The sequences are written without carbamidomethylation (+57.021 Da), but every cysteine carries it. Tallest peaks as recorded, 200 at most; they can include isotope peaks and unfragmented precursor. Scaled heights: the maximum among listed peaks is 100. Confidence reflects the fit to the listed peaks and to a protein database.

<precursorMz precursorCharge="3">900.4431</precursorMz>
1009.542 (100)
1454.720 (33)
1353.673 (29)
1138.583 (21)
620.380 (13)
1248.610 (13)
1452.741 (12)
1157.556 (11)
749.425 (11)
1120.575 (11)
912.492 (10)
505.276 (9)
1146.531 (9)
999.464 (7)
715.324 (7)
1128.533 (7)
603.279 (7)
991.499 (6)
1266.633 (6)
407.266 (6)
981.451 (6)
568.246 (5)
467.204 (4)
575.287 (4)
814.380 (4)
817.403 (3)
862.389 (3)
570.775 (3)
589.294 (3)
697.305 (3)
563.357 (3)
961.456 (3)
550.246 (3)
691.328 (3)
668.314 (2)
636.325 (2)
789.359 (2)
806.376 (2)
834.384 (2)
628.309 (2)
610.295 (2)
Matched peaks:
1009.542,y(9)
1454.720,y(13)
1353.673,y(12)
1138.583,y(10)
620.380,y(6)
749.425,y(7)
1120.575,y(10)-18
912.492,y(8)
505.276,y(9)^2
1146.531,b(10)
999.464,b(9)
1128.533,b(10)-18
603.279,internal PYEGGV
1266.633,y(11)
407.266,y(3)
981.451,b(9)-18
563.357,y(5)
636.325,b(6)
834.384,b(8)-18
Interpretation: GQVFGFDTFFVTSQEPYEGGVLFK [99%]
Mods: none | Molecular formula: C129H179N27O37 | Monoisotopic mass: 2698.2955 Da | Error: +4.4 ppm | Backbone bonds with an ion: 13 of 23 | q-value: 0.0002 | Precursor neutral mass: 2698.307 Da | Order taken from the database: G1-F6, D7-F9, G20-V21, L22-K24

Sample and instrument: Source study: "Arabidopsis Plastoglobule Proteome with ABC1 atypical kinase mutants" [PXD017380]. This one is from Arabidopsis thaliana. The digestion used trypsin. The spectra were recorded on Q Exactive.